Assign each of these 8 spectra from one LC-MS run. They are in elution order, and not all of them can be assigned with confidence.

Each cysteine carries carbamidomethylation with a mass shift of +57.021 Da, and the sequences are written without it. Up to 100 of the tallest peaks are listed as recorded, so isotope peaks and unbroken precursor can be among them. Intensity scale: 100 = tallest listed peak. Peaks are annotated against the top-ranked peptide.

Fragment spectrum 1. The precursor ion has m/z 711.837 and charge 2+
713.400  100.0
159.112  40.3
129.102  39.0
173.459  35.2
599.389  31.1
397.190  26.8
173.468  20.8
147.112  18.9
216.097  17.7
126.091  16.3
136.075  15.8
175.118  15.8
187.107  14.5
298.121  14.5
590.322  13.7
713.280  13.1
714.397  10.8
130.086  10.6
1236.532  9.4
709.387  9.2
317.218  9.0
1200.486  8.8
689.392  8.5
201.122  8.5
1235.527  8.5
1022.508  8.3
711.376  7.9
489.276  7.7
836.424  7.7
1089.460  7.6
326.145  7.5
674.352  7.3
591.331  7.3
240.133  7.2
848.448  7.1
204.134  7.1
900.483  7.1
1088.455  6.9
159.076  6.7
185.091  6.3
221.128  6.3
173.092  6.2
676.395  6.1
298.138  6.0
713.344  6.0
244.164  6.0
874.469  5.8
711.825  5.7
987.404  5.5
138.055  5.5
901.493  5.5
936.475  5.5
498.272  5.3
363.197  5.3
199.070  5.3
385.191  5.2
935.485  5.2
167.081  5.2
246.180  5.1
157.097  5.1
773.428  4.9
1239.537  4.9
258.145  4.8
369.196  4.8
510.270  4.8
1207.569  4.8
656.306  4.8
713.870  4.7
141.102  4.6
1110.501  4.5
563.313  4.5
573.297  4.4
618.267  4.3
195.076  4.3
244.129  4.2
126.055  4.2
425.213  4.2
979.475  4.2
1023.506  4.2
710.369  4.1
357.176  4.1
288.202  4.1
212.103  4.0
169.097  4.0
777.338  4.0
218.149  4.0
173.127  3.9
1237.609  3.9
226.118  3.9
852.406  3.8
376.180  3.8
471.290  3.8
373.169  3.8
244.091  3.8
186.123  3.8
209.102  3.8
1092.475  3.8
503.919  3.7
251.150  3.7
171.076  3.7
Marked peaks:
y1 +R	175.118
y2 +L	288.202
y4 +SN	489.276
y5 +T	590.322
y6 +V	689.392
y7 +M[+15.9949]	836.424
y10 +NEQ	1207.569
b2 +TN	216.097
y5-17	573.297
y8-64	900.483
b2-17	199.070
y8-64 iso1	901.493
Possible peptides:
- TNNEQM[+15.9949]VTSNLR (probable, 90%)

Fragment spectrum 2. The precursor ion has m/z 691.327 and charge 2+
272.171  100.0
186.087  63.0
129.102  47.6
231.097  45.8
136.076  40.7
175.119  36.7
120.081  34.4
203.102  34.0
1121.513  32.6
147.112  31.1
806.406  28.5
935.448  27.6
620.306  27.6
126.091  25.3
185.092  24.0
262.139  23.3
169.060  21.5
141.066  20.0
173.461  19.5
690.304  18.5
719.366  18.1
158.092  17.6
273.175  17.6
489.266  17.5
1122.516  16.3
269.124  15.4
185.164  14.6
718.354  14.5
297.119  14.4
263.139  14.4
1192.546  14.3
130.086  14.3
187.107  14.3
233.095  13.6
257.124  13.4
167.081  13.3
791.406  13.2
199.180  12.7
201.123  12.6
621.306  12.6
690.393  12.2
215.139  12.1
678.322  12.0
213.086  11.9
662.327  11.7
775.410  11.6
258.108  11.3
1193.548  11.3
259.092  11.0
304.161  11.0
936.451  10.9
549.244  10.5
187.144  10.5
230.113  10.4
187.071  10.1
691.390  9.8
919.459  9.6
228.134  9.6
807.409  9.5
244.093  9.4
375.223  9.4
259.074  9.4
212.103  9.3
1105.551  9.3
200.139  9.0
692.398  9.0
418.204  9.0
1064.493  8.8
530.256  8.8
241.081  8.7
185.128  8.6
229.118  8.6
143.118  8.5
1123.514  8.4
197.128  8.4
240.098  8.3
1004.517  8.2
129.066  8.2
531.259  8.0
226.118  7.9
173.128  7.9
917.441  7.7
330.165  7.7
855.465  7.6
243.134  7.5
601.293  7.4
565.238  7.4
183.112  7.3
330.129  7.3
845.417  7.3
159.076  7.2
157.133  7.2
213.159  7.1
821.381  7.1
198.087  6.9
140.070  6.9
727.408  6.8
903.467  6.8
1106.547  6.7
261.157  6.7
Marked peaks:
y1 +R	175.119
y2 +E	304.161
y3 +N	418.204
y4 +M[+15.9949]	565.238
y5 +I	678.322
y6 +L	791.406
y7 +Q	919.459
y1-17	158.092
y6-64	727.408
y7-64	855.465
a2	233.095
Possible peptides:
- EMTTQLIM[+15.9949]NER (likely, 70%)
- EM[+15.9949]TTQLIMNER (unlikely, 20%)

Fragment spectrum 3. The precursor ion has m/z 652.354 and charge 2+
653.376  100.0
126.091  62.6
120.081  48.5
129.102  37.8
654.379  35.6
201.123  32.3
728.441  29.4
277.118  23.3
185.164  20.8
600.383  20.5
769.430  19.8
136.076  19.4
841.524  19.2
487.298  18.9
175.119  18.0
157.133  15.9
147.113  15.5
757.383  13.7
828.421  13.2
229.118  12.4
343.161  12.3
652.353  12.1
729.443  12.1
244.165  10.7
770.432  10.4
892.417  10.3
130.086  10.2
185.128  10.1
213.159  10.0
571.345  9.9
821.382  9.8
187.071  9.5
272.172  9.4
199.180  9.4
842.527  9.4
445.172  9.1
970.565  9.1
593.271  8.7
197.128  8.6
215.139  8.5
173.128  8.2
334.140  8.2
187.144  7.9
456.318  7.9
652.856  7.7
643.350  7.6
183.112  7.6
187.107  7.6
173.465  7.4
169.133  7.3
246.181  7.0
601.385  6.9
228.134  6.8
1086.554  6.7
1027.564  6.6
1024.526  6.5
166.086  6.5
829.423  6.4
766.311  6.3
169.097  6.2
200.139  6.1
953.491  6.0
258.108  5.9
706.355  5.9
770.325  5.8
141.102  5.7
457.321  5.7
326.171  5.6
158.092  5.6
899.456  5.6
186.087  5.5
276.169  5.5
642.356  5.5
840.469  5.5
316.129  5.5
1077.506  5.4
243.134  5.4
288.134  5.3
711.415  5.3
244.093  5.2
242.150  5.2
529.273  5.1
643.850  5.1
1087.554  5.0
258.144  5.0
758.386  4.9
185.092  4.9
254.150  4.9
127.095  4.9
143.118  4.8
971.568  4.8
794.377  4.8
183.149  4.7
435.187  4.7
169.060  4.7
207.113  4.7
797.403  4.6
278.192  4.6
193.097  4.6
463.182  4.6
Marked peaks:
y1 +K	147.113
y2 +P	244.165
y4 +SR	487.298
y5 +L	600.383
y6 +Q	728.441
y7 +L	841.524
y8 +E	970.565
b2 +EG	187.071
b3 +F	334.140
b4 +E	463.182
y1-18	129.102
y1-17	130.086
y6-17	711.415
b2-18	169.060
b3-18	316.129
b4-18	445.172
a4	435.187
precursor-18^2	643.350
precursor^2	652.353
Imm-F	120.081
y5 iso1	601.385
precursor-18^2 iso1	643.850
precursor^2 iso1	652.856
y6 iso1	729.443
y7 iso1	842.527
y8 iso1	971.568
Possible peptides:
- EGFELQLSRPK (confident, 99%)
Likely interfering peptide: DLNAADIEAAM[+15.9949]R [z=2] - y1 175.119, b2 229.118, b3 343.161, y5 593.271, y6 706.355, y7 821.382, y8 892.417

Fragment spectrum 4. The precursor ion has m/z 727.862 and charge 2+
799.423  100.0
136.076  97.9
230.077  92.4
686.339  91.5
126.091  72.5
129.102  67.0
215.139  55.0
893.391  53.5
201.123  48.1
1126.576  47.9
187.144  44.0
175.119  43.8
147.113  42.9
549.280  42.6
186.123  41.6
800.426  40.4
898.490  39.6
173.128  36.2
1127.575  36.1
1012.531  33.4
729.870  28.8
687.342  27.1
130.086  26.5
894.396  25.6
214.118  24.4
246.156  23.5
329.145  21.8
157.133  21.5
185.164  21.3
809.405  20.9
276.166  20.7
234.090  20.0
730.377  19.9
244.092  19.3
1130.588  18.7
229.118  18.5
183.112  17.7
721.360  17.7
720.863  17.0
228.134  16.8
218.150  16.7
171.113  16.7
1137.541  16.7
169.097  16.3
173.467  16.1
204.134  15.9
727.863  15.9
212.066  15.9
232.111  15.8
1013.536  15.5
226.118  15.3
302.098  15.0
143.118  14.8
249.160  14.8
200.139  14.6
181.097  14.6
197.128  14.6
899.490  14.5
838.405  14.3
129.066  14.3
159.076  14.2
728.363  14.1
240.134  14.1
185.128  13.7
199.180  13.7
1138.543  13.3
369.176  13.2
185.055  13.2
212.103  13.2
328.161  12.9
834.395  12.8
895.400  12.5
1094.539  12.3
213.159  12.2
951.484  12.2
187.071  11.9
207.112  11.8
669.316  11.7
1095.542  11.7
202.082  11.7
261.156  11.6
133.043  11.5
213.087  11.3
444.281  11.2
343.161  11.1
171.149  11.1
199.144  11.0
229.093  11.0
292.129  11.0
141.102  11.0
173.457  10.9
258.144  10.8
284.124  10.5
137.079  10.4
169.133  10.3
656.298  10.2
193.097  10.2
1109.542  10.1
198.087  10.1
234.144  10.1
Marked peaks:
y1 +R	175.119
y2 +T	276.166
y4 +CI	549.280
y5 +H	686.339
y6 +I	799.423
y7 +V	898.490
y8 +N	1012.531
y9 +N	1126.576
b2 +DN	230.077
b3 +V	329.145
b6 +NNV	656.298
y5-17	669.316
y9-17	1109.542
b2-18	212.066
a2	202.082
precursor^2	727.863
int NVN	328.161
Imm-C(cam)	133.043
y5 iso1	687.342
precursor^2 iso1	728.363
y6 iso1	800.426
y7 iso1	899.490
y8 iso1	1013.536
y9 iso1	1127.575
Possible peptides:
- DNVNNVIHCITR (confident, 99%)

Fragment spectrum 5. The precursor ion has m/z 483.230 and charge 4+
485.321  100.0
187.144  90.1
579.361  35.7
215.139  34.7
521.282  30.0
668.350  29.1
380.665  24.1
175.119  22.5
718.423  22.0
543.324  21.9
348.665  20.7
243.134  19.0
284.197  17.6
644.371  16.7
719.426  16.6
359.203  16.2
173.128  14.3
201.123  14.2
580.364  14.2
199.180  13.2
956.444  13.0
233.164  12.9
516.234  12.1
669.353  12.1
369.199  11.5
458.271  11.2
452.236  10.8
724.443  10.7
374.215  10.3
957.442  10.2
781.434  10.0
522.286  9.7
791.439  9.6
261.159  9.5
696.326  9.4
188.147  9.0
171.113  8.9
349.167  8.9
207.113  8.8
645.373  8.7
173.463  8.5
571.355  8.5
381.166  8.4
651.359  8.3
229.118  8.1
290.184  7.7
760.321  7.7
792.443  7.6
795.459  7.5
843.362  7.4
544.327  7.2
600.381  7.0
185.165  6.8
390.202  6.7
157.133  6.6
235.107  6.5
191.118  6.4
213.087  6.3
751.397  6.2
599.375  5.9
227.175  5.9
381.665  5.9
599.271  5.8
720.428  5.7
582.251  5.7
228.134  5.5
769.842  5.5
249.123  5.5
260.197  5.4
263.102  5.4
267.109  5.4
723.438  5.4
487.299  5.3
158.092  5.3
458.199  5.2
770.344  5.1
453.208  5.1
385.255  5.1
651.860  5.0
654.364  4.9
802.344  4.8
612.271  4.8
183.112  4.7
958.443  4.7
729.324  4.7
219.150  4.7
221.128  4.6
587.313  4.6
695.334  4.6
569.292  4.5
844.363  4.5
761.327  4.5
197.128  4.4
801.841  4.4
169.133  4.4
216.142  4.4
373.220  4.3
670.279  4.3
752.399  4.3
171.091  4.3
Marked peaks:
y1 +R	175.119
y3 +GH	369.199
y4 +M[+15.9949]	516.234
y6 +PM[+15.9949]	760.321
y6^2	380.665
y13^2	801.841
b2 +TL	215.139
y1-17	158.092
y4-64	452.236
y5-64	599.271
y6-64	696.326
y6-64^2	348.665
y13-64^2	769.842
b2-18	197.128
a2	187.144
int DSLH	453.208
a2 iso1	188.147
b2 iso1	216.142
y6-64^2 iso1	349.167
y6^2 iso1	381.166
y6^2 iso2	381.665
y6 iso1	761.327
y13-64^2 iso1	770.344
y13^2 iso1	802.344
Possible peptides:
- TLIDSLHEFNPM[+15.9949]M[+15.9949]GHR (probable, 90%)

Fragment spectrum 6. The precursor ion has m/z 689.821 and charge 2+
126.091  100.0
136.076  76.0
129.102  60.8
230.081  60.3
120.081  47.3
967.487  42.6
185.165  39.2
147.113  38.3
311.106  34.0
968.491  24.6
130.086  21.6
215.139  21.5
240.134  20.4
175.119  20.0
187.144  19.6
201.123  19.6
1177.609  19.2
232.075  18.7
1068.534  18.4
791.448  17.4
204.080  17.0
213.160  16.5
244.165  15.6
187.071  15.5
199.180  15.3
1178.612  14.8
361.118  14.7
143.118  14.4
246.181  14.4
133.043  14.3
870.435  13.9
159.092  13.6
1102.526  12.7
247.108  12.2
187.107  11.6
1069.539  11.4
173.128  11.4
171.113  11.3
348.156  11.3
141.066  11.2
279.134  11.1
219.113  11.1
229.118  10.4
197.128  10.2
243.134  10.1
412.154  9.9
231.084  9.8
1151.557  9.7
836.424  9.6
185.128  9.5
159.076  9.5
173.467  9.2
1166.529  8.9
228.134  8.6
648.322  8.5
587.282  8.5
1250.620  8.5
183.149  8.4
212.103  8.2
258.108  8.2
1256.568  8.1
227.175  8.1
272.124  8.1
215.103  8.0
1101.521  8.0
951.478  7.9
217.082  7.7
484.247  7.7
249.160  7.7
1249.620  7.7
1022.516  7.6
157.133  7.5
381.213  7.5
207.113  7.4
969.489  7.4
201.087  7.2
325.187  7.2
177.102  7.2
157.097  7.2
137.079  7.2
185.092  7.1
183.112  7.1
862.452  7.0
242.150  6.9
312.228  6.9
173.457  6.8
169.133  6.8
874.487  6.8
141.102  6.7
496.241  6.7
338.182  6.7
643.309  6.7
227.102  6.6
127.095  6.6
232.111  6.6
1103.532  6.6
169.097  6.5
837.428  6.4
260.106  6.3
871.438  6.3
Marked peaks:
y1 +K	147.113
y3 +AY	381.213
y4 +D	496.241
y5 +F	643.309
y8 +GGI	870.435
y9 +P	967.487
y9^2	484.247
y10 +T	1068.534
b2 +YM[+15.9949]	311.106
b3 +T	412.154
y1-18	129.102
y1-17	130.086
b2-64	247.108
b3-64	348.156
int PGG	212.103
int GGI	228.134
int PGGI	325.187
int PGGIFD	587.282
Imm-F	120.081
Imm-Y	136.076
Imm-Y iso1	137.079
y8 iso1	871.438
y9 iso1	968.491
y9 iso2	969.489
y10 iso1	1069.539
Possible peptides:
- YM[+15.9949]TPGGIFDAYK (confident, 99%)

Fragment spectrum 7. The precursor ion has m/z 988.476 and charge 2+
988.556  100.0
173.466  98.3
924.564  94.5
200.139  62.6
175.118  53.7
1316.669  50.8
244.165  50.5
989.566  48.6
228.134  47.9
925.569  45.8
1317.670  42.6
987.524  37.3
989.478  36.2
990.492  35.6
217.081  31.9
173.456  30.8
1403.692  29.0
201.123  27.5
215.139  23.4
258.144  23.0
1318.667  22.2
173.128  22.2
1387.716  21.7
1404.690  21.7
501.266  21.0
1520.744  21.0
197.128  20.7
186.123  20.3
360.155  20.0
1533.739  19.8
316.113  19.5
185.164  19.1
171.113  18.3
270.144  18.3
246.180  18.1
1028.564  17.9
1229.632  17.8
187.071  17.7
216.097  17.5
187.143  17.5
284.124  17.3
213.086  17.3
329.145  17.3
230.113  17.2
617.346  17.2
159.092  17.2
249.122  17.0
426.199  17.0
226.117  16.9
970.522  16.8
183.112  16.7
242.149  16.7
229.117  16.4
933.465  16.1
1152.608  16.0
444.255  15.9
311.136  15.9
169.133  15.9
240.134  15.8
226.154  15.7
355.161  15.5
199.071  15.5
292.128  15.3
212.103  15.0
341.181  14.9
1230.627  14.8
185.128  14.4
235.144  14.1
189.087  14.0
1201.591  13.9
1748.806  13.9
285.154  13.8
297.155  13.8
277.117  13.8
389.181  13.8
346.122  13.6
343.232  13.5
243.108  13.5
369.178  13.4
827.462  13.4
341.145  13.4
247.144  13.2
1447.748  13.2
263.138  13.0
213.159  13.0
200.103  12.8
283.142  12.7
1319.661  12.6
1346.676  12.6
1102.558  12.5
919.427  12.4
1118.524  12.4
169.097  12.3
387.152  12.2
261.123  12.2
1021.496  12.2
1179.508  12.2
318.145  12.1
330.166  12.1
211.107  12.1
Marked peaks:
y2 +VK	246.180
y5 +EEI	617.346
y11	1229.632
y12 +S	1316.669
y13 +S	1403.692
y16 +SEE	1748.806
b2 +NL	228.134
b2-17	211.107
b3-18	297.155
b4-18	426.199
a2	200.139
y11 iso1	1230.627
y12 iso1	1317.670
y12 iso2	1318.667
y12 iso3	1319.661
y13 iso1	1404.690
Possible peptides:
- NLSEESSGNAQEIEEIVK (probable, 90%)

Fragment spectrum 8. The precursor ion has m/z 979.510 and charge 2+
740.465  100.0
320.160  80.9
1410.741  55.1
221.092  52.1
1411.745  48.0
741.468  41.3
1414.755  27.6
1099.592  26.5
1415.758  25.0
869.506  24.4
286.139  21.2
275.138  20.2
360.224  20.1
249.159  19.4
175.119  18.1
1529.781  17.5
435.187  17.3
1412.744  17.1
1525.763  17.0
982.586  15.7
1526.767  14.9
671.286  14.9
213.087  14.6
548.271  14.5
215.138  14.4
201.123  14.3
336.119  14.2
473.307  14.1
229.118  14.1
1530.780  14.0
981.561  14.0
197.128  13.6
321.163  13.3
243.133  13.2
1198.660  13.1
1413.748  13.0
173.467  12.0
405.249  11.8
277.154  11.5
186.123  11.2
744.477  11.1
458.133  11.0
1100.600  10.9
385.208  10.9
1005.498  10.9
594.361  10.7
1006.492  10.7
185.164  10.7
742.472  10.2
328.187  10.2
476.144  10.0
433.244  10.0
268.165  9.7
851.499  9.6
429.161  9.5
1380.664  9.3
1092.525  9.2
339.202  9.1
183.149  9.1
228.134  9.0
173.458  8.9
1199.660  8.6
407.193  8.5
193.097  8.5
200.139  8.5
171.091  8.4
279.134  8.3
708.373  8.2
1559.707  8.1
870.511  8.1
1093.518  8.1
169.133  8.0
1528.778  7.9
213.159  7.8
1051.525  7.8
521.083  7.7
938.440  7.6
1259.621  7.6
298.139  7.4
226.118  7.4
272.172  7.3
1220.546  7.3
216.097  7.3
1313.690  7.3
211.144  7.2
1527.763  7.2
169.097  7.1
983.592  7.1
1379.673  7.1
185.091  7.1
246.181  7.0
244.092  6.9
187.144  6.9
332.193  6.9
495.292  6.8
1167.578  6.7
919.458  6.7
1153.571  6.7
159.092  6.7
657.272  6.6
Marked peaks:
y2 +VK	246.181
y3 +N	360.224
y4 +I	473.307
y7 +PGL	740.465
y8 +E	869.506
y9 +I	982.586
y11 +SE	1198.660
y12 +D	1313.690
y13 +P	1410.741
y14 +D	1525.763
b2 +YG	221.092
b3 +V	320.160
b4 +I	433.244
b5 +D	548.271
y8-18	851.499
a2	193.097
a4	405.249
int PGL	268.165
int VID	328.187
int GVID	385.208
int PDSE	429.161
int PGLIN	495.292
int PGLINV	594.361
int PDSEIE	671.286
b3 iso1	321.163
y7 iso1	741.468
y7 iso2	742.472
y8 iso1	870.511
y9 iso1	983.592
y11 iso1	1199.660
y13 iso1	1411.745
y13 iso2	1412.744
y13 iso3	1413.748
y14 iso1	1526.767
y14 iso2	1527.763
y14 iso3	1528.778
Possible peptides:
- YGVIDPDSEIEPGLINVK (confident, 99%)

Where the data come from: Protease for the digest: trypsin. The mass spectrometer used was Orbitrap Fusion, with HCD as the fragmentation method.